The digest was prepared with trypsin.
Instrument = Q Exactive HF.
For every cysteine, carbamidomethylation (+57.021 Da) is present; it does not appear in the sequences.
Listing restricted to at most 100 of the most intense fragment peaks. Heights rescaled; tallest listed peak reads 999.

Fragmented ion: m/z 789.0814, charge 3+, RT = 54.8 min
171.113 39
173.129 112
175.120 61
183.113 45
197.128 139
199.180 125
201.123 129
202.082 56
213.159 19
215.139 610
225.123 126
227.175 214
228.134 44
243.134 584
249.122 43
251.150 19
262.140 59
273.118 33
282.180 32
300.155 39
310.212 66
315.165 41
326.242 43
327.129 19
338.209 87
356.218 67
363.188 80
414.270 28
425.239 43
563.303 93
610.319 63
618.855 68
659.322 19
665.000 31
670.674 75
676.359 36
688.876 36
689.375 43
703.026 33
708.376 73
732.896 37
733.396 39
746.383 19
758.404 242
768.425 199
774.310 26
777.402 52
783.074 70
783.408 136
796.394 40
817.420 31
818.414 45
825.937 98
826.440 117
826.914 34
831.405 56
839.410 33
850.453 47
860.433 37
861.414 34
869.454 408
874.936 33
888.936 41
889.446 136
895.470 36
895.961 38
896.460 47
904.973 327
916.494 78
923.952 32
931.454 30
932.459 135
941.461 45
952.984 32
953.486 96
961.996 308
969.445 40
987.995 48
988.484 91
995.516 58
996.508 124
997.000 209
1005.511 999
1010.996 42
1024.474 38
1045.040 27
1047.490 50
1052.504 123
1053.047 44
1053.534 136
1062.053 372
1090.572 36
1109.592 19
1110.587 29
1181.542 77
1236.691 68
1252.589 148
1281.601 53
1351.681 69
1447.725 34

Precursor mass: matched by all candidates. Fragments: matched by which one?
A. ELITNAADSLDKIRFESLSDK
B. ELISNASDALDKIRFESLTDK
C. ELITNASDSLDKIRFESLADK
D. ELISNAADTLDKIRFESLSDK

The answer is ELISNASDALDKIRFESLTDK, option B. Matched b and y ions by option: 6 for A, 17 for B, 6 for C and 8 for D.

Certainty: confident, 99%
Ions assigned: 173.13 is int(IS-CO) | 183.11 is int(IS-H2O) | 199.18 is int(LI-CO) | 201.12 is int(IS) | 202.08 is int(SN) | 215.14 is a2 | 225.12 is b2-H2O | 227.18 is int(LI) | 243.13 is b2 | 262.14 is y2 | 273.12 is int(SNA) | 300.16 is int(DAL) | 315.17 is int(ISN) | 338.21 is b3-H2O | 356.22 is b3 | 363.19 is y3 | 425.24 is b4-H2O | 563.30 is y5 | 610.32 is b6-H2O | 618.86 is y10²⁺ | 670.67 is y18³⁺ | 676.36 is y11²⁺ | 768.43 is y13²⁺ | 783.07 is precursor-H2O³⁺ | 783.41 is precursor-NH3³⁺ | 817.42 is y14-NH3²⁺ | 825.94 is y14²⁺ | 826.44 is y14²⁺ isotope | 839.41 is y7 | 869.45 is y15²⁺ | 895.96 is y16-H2O²⁺ | 896.46 is y16-NH3²⁺ | 904.97 is y16²⁺ | 952.98 is y17-H2O²⁺ | 953.49 is y17-NH3²⁺ | 962.00 is y17²⁺ | 995.52 is y8 | 996.51 is b10-H2O | 997.00 is y18-NH3²⁺ | 1005.51 is y18²⁺ | 1053.05 is y19-H2O²⁺ | 1053.53 is y19-NH3²⁺ | 1062.05 is y19²⁺ | 1109.59 is y20-H2O²⁺ | 1236.69 is y10